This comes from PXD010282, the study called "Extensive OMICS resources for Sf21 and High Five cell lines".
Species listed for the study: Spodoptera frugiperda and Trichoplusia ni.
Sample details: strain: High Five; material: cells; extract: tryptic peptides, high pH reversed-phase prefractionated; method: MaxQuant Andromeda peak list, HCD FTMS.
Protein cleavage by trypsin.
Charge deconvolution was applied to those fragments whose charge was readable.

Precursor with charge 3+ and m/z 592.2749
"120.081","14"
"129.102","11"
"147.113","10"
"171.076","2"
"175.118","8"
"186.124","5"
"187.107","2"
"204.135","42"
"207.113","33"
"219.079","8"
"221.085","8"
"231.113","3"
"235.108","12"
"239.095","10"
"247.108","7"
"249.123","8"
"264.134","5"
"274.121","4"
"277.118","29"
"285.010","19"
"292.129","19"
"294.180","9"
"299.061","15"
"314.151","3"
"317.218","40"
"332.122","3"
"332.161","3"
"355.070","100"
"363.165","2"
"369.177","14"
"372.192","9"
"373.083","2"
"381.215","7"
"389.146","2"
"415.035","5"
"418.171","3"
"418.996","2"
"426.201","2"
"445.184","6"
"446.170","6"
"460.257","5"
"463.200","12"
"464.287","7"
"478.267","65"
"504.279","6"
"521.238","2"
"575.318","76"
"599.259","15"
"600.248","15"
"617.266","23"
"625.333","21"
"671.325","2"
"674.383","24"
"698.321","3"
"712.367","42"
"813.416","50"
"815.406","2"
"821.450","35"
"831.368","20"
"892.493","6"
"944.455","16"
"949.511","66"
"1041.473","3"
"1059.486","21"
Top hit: QYGGGPGVDMTSFPSFK - 99%
Monoisotopic mass: 1773.8032 Da; Error: -0.2 ppm; Matched intensity: 42%; Cleavages seen: 12 of 16; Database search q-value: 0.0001; Protein: ATP synthase-coupling factor 6, mitochondrial-like (LOC113506716, A0A7E5WWW9); Organism: Trichoplusia ni; Measured neutral mass: 1773.803 Da
Annotation:
- imm. F, 120.081
- y1-18, 129.102
- y1, 147.113
- a2, 264.134
- b2-18, 274.121
- b2, 292.129
- y2, 294.180
- SFP-18 internal, 314.151
- b3-17, 332.122
- SFP internal, 332.161
- PGVD internal, 369.177
- y3, 381.215
- b4-17, 389.146
- b5-18, 445.184
- b5-17, 446.170
- y4-18, 460.257
- b5, 463.200
- y4, 478.267
- y9-18(2+), 521.238
- b7-18, 599.259
- b7-17, 600.248
- b7, 617.266
- y5, 625.333
- b8-18, 698.321
- y6, 712.367
- y7, 813.416
- b9, 831.368
- y8, 944.455
- y9-18, 1041.473
- y9, 1059.486